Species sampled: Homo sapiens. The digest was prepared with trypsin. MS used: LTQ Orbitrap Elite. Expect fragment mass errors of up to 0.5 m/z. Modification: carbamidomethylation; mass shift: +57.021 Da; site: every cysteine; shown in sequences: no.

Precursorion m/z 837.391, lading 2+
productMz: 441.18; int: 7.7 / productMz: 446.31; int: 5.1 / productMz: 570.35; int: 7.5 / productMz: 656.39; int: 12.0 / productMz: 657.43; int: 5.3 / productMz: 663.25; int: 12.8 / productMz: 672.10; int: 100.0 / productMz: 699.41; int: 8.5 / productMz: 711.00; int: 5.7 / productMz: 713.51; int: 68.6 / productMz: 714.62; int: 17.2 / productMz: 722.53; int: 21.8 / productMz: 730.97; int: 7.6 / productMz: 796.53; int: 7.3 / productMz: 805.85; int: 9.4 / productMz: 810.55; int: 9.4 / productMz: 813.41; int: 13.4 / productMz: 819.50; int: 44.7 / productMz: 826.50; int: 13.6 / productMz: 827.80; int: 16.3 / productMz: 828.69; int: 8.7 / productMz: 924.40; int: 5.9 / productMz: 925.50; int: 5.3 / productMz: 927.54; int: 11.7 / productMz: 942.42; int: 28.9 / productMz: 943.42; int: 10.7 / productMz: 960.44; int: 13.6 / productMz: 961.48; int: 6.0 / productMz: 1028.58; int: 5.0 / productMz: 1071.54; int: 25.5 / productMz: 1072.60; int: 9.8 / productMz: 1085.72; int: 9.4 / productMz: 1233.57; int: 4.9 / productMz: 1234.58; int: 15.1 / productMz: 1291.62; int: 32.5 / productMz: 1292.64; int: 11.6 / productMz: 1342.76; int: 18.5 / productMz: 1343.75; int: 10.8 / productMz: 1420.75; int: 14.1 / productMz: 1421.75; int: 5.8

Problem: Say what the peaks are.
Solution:
y_3 441.18
y_4 570.35
y_5 699.41
y_11²⁺ 711.00
y_6-NH3 796.53
y_6 813.41
y_7-H2O 924.40
y_7 942.42
y_7 13C 943.42
y_8 1071.54
y_8 13C 1072.60
b_11 1233.57
y_9 1234.58
y_10 1291.62
y_10 13C 1292.64
y_11 1420.75
y_11 13C 1421.75

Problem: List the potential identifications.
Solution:
1) GPVEGYEENEEFLR(+6.02) [0.99]

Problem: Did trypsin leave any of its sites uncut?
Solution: The peptide contains none.

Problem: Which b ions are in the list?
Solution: b11.

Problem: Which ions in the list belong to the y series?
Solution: y3, y4, y5, y6, y7, y8, y9, y10 and y11.

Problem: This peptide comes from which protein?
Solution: Multifunctional methyltransferase subunit TRM112-like protein (TRMT112, Q9UI30), residues 69 to 82.